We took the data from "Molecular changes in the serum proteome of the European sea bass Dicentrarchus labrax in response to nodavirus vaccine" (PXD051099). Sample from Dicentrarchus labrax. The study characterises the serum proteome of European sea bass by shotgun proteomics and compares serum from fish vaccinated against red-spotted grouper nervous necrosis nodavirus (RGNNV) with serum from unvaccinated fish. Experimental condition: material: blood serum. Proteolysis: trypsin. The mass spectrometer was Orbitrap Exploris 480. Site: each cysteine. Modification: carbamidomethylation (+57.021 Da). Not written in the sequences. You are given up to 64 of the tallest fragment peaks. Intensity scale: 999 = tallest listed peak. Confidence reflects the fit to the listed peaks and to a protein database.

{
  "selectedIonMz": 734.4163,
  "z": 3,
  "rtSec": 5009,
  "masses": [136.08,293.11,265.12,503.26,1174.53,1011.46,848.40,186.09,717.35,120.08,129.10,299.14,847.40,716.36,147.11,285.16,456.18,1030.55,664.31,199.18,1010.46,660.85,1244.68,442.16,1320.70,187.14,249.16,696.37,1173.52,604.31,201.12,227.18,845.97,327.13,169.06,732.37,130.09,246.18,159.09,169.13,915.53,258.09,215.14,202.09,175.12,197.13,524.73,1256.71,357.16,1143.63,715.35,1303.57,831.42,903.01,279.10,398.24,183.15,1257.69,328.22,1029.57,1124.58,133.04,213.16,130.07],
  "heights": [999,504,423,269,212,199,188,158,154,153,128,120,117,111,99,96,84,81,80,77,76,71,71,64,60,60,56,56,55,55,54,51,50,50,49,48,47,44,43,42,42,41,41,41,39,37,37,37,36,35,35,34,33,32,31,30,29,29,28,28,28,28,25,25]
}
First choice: GQVLISLVAPVTKEM[Oxidation]LPSFR, 90%
Elemental formula: C100H169N25O28S; Monoisotopic mass: 2200.2290 Da; Precursor mass error: -0.9 ppm; Matched intensity: 18%; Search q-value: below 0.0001; Protein match: Complement component c3-1 (C3, F8R8R0)
Fragment annotation: 175.12 -> y(1), 1124.58 -> y(9), 1320.70 -> y(11), 660.85 -> y(11)²⁺, 696.37 -> y(12)²⁺, 845.97 -> y(15)²⁺, 186.09 -> b(2), 285.16 -> b(3), 398.24 -> b(4), 503.26 -> y(8)-H2O²⁺, 1256.71 -> y(11)-CH4SO, 169.06 -> b(2)-NH3, 120.08 -> imm. F